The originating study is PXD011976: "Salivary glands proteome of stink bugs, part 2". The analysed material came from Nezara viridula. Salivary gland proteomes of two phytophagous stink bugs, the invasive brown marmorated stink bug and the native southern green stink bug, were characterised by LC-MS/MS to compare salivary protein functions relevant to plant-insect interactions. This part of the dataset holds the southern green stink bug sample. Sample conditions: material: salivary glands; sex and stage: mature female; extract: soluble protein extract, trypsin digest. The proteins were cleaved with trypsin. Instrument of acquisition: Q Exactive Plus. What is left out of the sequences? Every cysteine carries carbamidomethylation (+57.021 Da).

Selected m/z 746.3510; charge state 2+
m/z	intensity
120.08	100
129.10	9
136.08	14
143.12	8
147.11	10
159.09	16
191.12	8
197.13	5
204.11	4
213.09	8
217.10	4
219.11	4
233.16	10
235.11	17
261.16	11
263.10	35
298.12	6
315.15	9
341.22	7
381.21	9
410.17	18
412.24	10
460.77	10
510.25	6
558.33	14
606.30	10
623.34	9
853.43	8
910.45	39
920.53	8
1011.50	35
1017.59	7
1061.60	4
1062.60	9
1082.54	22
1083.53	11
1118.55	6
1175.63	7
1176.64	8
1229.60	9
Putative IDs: {"FDFATGTEIESFK": "99%"}
Calculated monoisotopic mass: 1490.6929 Da; Error: -3.7 ppm; Backbone bonds with an ion: 9 of 12; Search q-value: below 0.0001; From protein: Serine-threonine kinase receptor-associated protein (NEZAVI_LOCUS1786, A0A9P0E8Z8); Location: 252-264; Precursor neutral mass: 1490.687 Da
Fragment annotation: Imm-F = 120.08, y(1)-H2O = 129.10, y(1) = 147.11, int(FA-CO) = 191.12, int(FA) = 219.11, a(2) = 235.11, b(2) = 263.10, y(3) = 381.21, b(3) = 410.17, y(4) = 510.25, y(11)-H2O 2+ = 606.30, y(5) = 623.34, y(7) = 853.43, y(8) = 910.45, y(9) = 1011.50, y(10) = 1082.54, y(11) = 1229.60